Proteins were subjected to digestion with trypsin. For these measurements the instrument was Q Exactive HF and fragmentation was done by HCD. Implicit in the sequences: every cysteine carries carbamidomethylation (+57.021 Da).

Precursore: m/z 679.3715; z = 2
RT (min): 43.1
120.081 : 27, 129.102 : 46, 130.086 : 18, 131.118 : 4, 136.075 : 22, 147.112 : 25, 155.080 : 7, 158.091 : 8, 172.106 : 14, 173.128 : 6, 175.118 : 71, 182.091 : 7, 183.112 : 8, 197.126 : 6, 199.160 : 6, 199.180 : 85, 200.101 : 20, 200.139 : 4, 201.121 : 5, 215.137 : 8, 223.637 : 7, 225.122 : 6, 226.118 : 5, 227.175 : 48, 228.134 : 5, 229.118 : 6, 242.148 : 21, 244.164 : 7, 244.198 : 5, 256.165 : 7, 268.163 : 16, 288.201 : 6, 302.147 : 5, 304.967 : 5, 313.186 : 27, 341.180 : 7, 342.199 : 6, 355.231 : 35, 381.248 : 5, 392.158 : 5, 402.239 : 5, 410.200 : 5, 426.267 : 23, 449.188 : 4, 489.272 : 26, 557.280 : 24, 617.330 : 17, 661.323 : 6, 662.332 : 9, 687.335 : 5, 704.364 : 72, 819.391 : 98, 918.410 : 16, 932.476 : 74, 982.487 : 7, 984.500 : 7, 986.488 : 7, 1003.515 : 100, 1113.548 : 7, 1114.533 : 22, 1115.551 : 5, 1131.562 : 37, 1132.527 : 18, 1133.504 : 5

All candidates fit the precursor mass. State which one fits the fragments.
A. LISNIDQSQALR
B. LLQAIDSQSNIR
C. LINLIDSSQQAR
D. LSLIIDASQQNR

B (LLQAIDSQSNIR). Number of matched b and y ions: 4 for A, 14 for B, 3 for C and 2 for D.

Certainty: 0.99
Marked peaks: 175.118 is y1 +R; 288.201 is y2 +I; 402.239 is y3 +N; 489.272 is y4 +S; 617.330 is y5 +Q; 704.364 is y6 +S; 819.391 is y7 +D; 410.200 is y7++; 932.476 is y8 +I; 1003.515 is y9 +A; 1131.562 is y10 +Q; 227.175 is b2 +LL; 355.231 is b3 +Q; 426.267 is b4 +A; 158.091 is y1-NH3; 687.335 is y6-NH3; 986.488 is y9-NH3; 1113.548 is y10-H2O; 1114.533 is y10-NH3; 557.280 is y10-H2O++; 199.180 is a2; 172.106 is int(QA-CO); 200.101 is int(QA); 200.139 is int(NI-CO); 201.121 is int(ID-CO); 228.134 is int(NI); 229.118 is int(ID); 242.148 is int(LQ); 313.186 is int(LQA)